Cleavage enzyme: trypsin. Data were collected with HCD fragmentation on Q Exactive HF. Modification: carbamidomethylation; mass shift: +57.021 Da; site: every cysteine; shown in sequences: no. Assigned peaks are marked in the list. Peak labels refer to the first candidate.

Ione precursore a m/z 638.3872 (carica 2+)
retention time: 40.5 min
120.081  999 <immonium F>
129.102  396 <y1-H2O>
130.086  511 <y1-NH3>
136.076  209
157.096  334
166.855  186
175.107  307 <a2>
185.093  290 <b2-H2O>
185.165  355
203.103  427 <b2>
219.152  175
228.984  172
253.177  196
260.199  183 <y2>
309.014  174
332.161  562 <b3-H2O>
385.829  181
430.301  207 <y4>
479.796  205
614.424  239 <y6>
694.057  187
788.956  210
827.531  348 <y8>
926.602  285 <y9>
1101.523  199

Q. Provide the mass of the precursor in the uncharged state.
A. Taking the proton mass 1.00728 off the m/z and then multiplying by 2 gives 1274.760 Da.

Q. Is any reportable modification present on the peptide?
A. None to report.

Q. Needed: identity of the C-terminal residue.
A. K = lysine.

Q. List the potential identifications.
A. TTFVNVLAGLIK
Match confidence: confident
Other contenders: none

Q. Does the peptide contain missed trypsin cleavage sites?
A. No missed cleavages.

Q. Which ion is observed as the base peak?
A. The peak at m/z 120.081 is immonium F: the immonium ion of phenylalanine.

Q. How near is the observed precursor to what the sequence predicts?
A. 0.0 ppm, based on a calculated m/z of 638.3872.